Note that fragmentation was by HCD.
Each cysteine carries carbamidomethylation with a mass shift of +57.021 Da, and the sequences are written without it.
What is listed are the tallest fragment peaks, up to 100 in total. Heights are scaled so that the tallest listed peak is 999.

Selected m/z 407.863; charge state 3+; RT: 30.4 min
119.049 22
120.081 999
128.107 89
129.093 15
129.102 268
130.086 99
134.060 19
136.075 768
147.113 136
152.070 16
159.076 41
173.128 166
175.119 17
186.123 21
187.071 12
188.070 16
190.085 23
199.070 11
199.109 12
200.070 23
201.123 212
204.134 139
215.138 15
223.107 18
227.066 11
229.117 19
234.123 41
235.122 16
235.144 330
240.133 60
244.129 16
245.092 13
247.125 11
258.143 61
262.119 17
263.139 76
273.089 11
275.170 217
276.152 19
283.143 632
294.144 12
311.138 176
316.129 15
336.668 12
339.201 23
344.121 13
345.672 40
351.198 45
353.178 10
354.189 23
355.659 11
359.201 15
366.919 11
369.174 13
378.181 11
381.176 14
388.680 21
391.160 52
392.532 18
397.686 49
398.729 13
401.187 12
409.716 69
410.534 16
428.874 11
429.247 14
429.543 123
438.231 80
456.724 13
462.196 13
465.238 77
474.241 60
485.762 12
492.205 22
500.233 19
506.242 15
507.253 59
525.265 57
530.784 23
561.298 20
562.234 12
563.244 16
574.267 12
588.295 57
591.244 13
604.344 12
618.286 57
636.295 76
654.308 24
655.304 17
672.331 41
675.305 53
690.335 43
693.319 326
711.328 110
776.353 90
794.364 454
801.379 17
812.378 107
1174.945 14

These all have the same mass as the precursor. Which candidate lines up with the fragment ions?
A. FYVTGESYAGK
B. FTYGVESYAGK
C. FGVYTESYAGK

FYVTGESYAGK, choice A. Per candidate, the matched b and y ions number 10 for A, 7 for B and 8 for C.

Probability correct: 99%
Peak assignments: immonium F = 120.081, y(1)-18 = 129.102, y(1)-17 = 130.086, immonium Y = 136.075, y(1) = 147.113, TG internal = 159.076, VT-28 internal = 173.128, y(2)-18 = 186.123, GE internal = 187.071, VT internal = 201.123, y(2) = 204.134, y(3)-17 = 258.143, y(5)(2+) = 263.139, y(3) = 275.170, a(2) = 283.143, b(2) = 311.138, y(8)-18(2+) = 397.686, y(4) = 438.231, y(5)-18 = 507.253, y(5) = 525.265, y(6)-18 = 636.295, y(6) = 654.308, y(7)-18 = 693.319, y(7) = 711.328, y(8)-18 = 794.364, y(8) = 812.378